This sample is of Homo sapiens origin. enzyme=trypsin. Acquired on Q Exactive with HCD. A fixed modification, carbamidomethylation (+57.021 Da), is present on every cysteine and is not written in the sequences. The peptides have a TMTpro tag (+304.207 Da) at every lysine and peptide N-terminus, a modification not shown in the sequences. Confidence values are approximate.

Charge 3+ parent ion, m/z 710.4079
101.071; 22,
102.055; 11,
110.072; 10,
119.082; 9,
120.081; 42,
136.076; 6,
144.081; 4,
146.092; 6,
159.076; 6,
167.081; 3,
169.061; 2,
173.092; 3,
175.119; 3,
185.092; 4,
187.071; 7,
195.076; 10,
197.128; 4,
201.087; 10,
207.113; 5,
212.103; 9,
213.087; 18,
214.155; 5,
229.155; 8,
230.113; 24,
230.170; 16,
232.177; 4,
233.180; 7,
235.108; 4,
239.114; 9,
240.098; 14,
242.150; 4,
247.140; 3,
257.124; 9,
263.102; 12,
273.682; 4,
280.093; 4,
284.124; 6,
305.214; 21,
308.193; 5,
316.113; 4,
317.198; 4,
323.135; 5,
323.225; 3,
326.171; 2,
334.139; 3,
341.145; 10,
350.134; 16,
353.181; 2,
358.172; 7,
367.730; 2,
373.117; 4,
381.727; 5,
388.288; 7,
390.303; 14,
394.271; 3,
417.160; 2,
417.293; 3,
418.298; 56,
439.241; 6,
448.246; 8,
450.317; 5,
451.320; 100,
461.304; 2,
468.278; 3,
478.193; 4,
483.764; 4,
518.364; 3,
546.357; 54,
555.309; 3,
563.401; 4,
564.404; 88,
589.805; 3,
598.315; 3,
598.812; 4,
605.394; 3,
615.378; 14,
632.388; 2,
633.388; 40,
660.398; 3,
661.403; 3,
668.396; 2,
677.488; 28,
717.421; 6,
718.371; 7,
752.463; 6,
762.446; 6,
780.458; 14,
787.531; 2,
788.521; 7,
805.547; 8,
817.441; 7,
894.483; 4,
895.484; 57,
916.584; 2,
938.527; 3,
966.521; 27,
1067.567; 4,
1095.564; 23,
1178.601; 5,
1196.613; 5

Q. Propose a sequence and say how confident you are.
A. IQSFDAETQQLLK
ID confidence: 99%

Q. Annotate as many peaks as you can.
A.
ion	m/z
imm. Q	101.071
imm. E	102.055
imm. F	120.081
int(DA-28)	159.076
int(AE-28)	173.092
int(DA)	187.071
int(AE)	201.087
int(SF-28)	207.113
int(TQ-18)	212.103
int(QL-28)	214.155
int(TQ)	230.113
int(SF)	235.108
int(QL)	242.150
int(QQ)	257.124
int(FD)	263.102
intact tag	305.214
int(DAE)	316.113
int(FDA)	334.139
int(SFD)	350.134
int(TQQ)	358.172
a1	390.303
int(DAET)	417.160
b1	418.298
y1	451.320
int(QSFD)	478.193
a2	518.364
b2	546.357
y2	564.404
a3	605.394
b3-18	615.378
b3	633.388
y3	677.488
a4	752.463
b4-18	762.446
b4	780.458
y4-18	787.531
y4-17	788.521
y4	805.547
b5	895.484
y5-17	916.584
a6	938.527
b6	966.521
a7	1067.567
b7	1095.564
b8-18	1178.601
b8	1196.613

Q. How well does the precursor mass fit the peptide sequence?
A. The error is -0.3 ppm relative to the theoretical m/z of 710.4081.

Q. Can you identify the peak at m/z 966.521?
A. m/z 966.521 is identified as b6, representing the first 6 residues (IQSFDA), charge 1+.

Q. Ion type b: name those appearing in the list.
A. b1, b2, b3, b4, b5, b6, b7 and b8.

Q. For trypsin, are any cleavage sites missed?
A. None.